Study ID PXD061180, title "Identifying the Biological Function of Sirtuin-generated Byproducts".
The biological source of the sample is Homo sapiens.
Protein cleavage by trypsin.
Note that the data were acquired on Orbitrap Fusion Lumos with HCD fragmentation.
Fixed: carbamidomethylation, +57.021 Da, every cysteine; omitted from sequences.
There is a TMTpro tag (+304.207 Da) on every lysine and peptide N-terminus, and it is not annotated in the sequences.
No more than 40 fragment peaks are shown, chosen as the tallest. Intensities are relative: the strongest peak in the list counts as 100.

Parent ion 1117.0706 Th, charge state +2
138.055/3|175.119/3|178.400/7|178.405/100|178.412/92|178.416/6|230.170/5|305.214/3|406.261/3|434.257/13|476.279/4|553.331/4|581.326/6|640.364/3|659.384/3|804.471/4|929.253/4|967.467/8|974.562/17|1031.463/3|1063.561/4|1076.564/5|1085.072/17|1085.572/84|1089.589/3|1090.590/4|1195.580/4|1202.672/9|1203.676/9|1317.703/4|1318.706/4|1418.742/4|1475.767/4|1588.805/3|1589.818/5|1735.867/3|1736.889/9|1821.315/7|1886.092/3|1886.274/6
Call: EFSM[+15.9949]TDIDLTTLNISGR
Probability: 99%
Formula: C89[13C]7H158N22[15N]2O34S; Precursor neutral mass: 2232.127 Da
Interpreted peaks:
138.055/3 <?>|175.119/3 <y1>|178.400/7 <?>|178.405/100 <?>|178.412/92 <?>|178.416/6 <?>|230.170/5 <?>|305.214/3 <tag ion>|406.261/3 <a1>|434.257/13 <b1>|476.279/4 <?>|553.331/4 <a2>|581.326/6 <b2>|640.364/3 <a3>|659.384/3 <y6>|804.471/4 <?>|929.253/4 <?>|967.467/8 <b6-CH4SO>|974.562/17 <y9>|1031.463/3 <b6>|1063.561/4 <?>|1076.564/5 <?>|1085.072/17 <p-CH4SO(2+)>|1085.572/84 <?>|1089.589/3 <y10>|1090.590/4 <y10+i>|1195.580/4 <b8-CH4SO>|1202.672/9 <y11>|1203.676/9 <y11+i>|1317.703/4 <y12>|1318.706/4 <y12+i>|1418.742/4 <y13>|1475.767/4 <?>|1588.805/3 <?>|1589.818/5 <?>|1735.867/3 <?>|1736.889/9 <?>|1821.315/7 <?>|1886.092/3 <?>|1886.274/6 <?>